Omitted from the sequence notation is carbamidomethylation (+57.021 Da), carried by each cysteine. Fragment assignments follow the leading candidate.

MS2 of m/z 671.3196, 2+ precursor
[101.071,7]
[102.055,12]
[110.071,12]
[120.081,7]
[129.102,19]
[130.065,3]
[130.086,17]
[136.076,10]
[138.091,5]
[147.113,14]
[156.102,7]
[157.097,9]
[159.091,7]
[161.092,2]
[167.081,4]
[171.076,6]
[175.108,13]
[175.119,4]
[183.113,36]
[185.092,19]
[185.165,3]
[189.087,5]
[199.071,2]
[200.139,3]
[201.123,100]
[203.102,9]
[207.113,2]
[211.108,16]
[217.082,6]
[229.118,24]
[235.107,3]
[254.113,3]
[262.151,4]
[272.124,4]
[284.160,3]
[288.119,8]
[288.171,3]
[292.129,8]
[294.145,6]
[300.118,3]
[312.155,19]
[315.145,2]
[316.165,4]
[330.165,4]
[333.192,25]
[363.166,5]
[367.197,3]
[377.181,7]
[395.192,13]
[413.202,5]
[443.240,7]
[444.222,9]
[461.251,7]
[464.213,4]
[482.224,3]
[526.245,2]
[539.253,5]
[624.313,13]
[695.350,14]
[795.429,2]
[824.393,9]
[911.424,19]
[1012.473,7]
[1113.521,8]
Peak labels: y1 +K = 147.113; y2 +W = 333.192; y3 +Q = 461.251; y4 +Y = 624.313; y5 +A = 695.350; y6 +E = 824.393; y7 +S = 911.424; y8 +T = 1012.473; y9 +T = 1113.521; b2 +EV = 229.118; b3 +T = 330.165; y1-H2O = 129.102; y1-NH3 = 130.086; y2-NH3 = 316.165; y3-H2O = 443.240; y3-NH3 = 444.222; b2-H2O = 211.108; b3-H2O = 312.155; b4-H2O = 413.202; a1 = 102.055; a2 = 201.123; int. TS-CO = 161.092; int. TS-H2O = 171.076; int. TT-CO = 175.108; int. TT-H2O = 185.092; int. TS = 189.087; int. SE-H2O = 199.071; int. TT = 203.102; int. AY-CO = 207.113; int. SE = 217.082; int. AY = 235.107; int. SEA = 288.119; int. YQ = 292.129; int. QW = 315.145; int. AYQ = 363.166; immonium Q = 101.071; immonium Y = 136.076; immonium W = 159.091
Hits:
* EVTTSEAYQWK (firm)
Modified residues: none; Precursor mass error: -0.1 ppm; Backbone bonds with an ion: 9 of 10; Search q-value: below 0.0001; Protein's organism: Aliivibrio salmonicida; Measured neutral mass: 1340.625 Da; Residues the ladder does not order: E1-V2

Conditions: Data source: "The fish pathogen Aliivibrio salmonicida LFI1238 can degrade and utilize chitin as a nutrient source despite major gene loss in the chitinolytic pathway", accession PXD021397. Species of origin: Aliivibrio salmonicida LFI1238. Recorded for this sample: strain: LFI1238; medium: minimal medium with 1% beta-chitin as sole carbon source; time: mid-exponential phase. Peptides were produced with trypsin as the protease. The instrument in this experiment was Q Exactive; ions were fragmented by HCD.